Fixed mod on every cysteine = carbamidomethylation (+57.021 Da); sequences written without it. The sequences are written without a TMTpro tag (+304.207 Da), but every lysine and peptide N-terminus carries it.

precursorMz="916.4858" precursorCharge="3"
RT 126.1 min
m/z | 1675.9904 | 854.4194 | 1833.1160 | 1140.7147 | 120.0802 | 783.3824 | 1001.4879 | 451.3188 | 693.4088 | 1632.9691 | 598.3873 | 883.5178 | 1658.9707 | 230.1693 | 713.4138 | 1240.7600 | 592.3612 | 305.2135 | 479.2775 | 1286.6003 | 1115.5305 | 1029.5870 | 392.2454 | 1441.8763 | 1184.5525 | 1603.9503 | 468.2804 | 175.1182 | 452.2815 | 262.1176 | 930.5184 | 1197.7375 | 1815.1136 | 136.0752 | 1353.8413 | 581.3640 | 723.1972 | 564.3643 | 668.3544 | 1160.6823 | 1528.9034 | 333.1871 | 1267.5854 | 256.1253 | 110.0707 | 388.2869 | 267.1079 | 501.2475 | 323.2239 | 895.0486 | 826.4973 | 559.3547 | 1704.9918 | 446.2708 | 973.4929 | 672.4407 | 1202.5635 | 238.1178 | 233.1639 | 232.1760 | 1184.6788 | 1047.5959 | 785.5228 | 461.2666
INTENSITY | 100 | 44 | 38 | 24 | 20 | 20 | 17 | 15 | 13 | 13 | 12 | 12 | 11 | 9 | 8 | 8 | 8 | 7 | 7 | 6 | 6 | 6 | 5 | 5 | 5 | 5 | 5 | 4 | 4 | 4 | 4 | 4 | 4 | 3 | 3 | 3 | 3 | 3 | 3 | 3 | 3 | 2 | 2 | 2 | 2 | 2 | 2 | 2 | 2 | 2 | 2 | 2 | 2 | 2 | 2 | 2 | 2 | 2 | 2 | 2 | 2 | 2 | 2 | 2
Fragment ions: y1 451.3188, y2 598.3873, y3 713.4138, y4 826.4973, y5 883.5178, y8 1184.6788, b1 452.2815, b3 668.3544, b4 783.3824, b5 854.4194, b6 1001.4879, b7 1115.5305, b8 1202.5635, y2-NH3 581.3640, b8-H2O 1184.5525, a6 973.4929, F immonium 120.0802, tag ion 305.2135
Top candidate: FSEDAFNSTFISTIGIDFK
Chance of being right: 0.99
Lower-ranked matches: none in contention
Modifications: only the fixed ones
Molecular formula: C115[13C]14H193N23[15N]4O38
Calculated mass: 2746.4351 Da
Precursor error: +0.2 ppm
Backbone bonds with an ion: 13 of 18
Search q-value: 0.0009
From protein: Ras-related protein Rab-8A (Rab8a, P55258)
Species: Mus musculus
Observed mass: 2746.436 Da

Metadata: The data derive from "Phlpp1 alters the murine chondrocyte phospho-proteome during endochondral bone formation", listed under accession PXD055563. Species: Mus musculus. Experimental condition: material: chondrocytes; extract: total protein (unenriched); fraction: 12. Peptides were generated by digestion with trypsin. The instrument used was Orbitrap Fusion Lumos.